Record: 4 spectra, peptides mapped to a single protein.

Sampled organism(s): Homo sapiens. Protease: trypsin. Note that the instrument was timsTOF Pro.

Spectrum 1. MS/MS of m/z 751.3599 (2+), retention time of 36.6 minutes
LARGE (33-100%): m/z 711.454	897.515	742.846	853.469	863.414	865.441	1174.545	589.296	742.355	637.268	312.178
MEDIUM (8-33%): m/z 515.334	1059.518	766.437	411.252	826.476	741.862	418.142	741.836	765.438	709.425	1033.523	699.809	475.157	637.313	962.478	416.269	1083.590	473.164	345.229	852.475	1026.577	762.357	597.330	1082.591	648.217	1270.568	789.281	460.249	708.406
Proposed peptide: NNVDGHLYELDGR
Match confidence: confident
Annotated peaks:
742.846,p-NH3²⁺
865.441,y(7)
1174.545,y(10)
589.296,y(5)
742.355,p-H2O²⁺
637.268,b(6)
1059.518,y(9)
637.313,y(11)²⁺
1270.568,b(11)
460.249,y(4)

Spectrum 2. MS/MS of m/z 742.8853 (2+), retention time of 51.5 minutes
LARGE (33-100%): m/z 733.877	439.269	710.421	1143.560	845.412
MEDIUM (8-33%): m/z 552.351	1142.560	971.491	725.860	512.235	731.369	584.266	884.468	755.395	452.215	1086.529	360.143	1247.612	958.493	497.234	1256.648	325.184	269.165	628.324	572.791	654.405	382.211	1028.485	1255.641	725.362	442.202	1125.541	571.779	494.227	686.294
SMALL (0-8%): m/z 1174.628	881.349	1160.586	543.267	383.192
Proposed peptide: QTIGNSC(pam)GTIGLIH
Match confidence: confident
Annotated peaks:
733.877,p-H2O²⁺
439.269,y(4)
710.421,y(7)
1143.560,y(11)+i
552.351,y(5)
1142.560,y(11)
971.491,y(9)
584.266,b(6)-NH3
884.468,y(8)
497.234,b(5)-NH3
1256.648,y(12)+i
325.184,b(3)-H2O
269.165,y(2)
628.324,y(12)²⁺
382.211,b(4)-H2O
1028.485,b(10)-H2O
1255.641,y(12)
1125.541,y(11)-NH3
571.779,y(11)²⁺
543.267,y(10)²⁺
383.192,b(4)-NH3

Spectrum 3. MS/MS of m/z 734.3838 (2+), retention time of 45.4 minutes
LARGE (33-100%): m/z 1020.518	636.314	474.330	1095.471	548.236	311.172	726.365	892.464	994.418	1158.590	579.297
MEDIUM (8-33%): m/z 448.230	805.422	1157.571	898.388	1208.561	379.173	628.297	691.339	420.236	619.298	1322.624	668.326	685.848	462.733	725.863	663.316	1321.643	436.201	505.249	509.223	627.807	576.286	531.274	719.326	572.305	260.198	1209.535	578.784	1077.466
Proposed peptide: PVNHGASSEDTLLK
Match confidence: confident
Annotated peaks:
1020.518,y(10)
636.314,y(12)²⁺
474.330,y(4)
1095.471,b(11)
548.236,b(11)²⁺
311.172,b(3)
892.464,y(8)
994.418,b(10)
579.297,y(11)²⁺
448.230,b(4)
805.422,y(7)
1157.571,y(11)
1208.561,b(12)
420.236,a(4)
685.848,y(13)²⁺
725.863,p-NH3²⁺
663.316,b(7)
1321.643,b(13)
505.249,b(5)
627.807,y(12)-NH3²⁺
576.286,b(6)
260.198,y(2)
1077.466,b(11)-H2O

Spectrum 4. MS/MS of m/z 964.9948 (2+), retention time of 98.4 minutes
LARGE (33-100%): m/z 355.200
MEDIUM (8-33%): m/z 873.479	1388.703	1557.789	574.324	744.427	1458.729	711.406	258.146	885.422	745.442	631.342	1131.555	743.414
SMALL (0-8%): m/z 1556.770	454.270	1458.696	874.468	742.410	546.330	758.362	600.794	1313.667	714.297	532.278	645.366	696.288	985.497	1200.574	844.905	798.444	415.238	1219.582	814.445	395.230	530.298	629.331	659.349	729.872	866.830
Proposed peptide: FVDVLGLEEESLGSVPAPA
Match confidence: confident
Annotated peaks:
355.200,y(4)
873.479,b(8)
1388.703,b(13)
574.324,b(5)
744.427,b(7)
711.406,y(8)
258.146,y(3)
631.342,b(6)
1131.555,b(10)
1556.770,b(15)-H2O
454.270,y(5)
546.330,a(5)
1313.667,b(12)-H2O
1200.574,b(11)-H2O
798.444,y(9)

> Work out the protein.
Ubiquitin carboxyl-terminal hydrolase isozyme L1 (UCHL1, P09936).

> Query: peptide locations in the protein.
FVDVLGLEEESLGSVPAPA (28-46), QTIGNSCGTIGLIH (84-97), NNVDGHLYELDGR (166-178), PVNHGASSEDTLLK (182-195).

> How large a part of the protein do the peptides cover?
Out of 223 residues, 60; that is 27%.